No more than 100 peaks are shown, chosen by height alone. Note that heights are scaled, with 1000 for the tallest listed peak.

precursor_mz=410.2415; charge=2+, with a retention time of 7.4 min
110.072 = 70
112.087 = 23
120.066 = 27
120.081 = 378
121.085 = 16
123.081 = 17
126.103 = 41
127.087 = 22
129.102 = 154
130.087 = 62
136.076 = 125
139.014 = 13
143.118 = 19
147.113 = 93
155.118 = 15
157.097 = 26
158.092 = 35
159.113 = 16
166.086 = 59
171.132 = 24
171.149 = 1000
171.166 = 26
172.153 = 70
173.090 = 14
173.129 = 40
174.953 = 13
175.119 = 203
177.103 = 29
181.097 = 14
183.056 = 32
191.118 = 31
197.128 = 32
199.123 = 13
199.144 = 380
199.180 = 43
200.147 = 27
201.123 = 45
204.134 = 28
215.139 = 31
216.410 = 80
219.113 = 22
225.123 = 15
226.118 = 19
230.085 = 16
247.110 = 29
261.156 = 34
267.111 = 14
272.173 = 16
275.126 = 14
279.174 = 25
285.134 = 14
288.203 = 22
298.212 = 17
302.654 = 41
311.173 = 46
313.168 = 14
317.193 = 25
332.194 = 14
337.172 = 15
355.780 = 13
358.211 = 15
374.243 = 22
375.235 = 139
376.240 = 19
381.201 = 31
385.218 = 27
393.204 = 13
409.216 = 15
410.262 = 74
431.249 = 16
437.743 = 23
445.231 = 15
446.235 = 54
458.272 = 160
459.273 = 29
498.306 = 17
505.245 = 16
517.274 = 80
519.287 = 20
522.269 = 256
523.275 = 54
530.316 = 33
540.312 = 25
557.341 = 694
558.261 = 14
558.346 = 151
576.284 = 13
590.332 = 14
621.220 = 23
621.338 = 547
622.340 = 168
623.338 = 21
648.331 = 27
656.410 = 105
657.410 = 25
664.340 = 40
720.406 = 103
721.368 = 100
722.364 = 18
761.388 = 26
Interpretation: VVVM[+15.9949]SLR (very high, 99%)
Modifications: oxidation on M4 | Chemical formula: C35H66N10O10S | Mass error: +0.0 ppm | Backbone bonds with an ion: 6 of 6 | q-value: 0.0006 | Neutral mass: 818.468 Da | Order not shown by the fragments: none
Peaks accounted for: 175.119 (y1), 288.203 (y2), 375.235 (y3), 522.269 (y4), 621.338 (y5), 311.173 (y5^2+), 720.406 (y6), 199.144 (b2), 298.212 (b3), 158.092 (y1-NH3), 358.211 (y3-NH3), 458.272 (y4-CH4SO), 505.245 (y4-NH3), 557.341 (y5-CH4SO), 279.174 (y5-CH4SO^2+), 656.410 (y6-CH4SO), 171.149 (a2), 173.129 (internal SL-CO), 201.123 (internal SL), 247.110 (internal VM[+15.9949]), 112.087 (imm. R-NH3), 172.153 (a2 13C), 200.147 (b2 13C), 376.240 (y3 13C), 459.273 (y4-CH4SO 13C), 523.275 (y4 13C), 558.346 (y5-CH4SO 13C), 622.340 (y5 13C), 623.338 (y5 13C2), 657.410 (y6-CH4SO 13C)

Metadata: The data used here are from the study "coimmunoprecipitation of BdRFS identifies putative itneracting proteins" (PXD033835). Sample species: Brachypodium distachyon. Experimental condition: material: leaf; health: healthy; extract: co-immunoprecipitation eluate, in-gel trypsin digest. The enzyme used for digestion was trypsin. The mass spectrometer used was Q Exactive HF, with HCD as the fragmentation method.